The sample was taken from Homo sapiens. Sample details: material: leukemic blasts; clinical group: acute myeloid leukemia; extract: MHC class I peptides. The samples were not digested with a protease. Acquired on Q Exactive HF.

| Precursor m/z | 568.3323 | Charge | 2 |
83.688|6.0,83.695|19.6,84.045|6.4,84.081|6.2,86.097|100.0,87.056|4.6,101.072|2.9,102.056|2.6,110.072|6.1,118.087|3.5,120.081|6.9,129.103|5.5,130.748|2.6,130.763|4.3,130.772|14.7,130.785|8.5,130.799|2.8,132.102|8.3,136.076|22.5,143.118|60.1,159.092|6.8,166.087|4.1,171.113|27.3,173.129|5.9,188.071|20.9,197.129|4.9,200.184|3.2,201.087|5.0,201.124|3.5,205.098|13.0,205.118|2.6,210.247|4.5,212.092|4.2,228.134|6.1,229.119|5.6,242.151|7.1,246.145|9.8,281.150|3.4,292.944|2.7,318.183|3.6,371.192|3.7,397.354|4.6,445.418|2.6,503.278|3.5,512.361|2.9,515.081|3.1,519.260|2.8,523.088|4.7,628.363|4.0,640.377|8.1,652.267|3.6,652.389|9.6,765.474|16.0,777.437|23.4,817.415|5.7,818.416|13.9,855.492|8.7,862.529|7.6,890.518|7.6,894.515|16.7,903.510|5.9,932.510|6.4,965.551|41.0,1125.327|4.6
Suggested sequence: GLAELRHLNL (0.99)
Precursor mass error: -0.8 ppm
Intensity explained: 60%
Observed mass: 1134.650 Da
Residues the ladder does not order: G1-L2
What each peak is: {"y1": 132.102, "y2": 246.145, "y5": 652.389, "y6": 765.474, "y7": 894.515, "y8": 965.551, "b2": 171.113, "b3": 242.151, "b4": 371.192, "b6": 640.377, "b7": 777.437, "b8": 890.518, "y2-H2O": 228.134, "y2-NH3": 229.119, "y5-NH3^2": 318.183, "a2": 143.118, "a8": 862.529, "AE internal": 201.087, "immonium E-H2O": 84.045, "immonium L/I": 86.097, "immonium N": 87.056, "immonium E": 102.056, "immonium H": 110.072}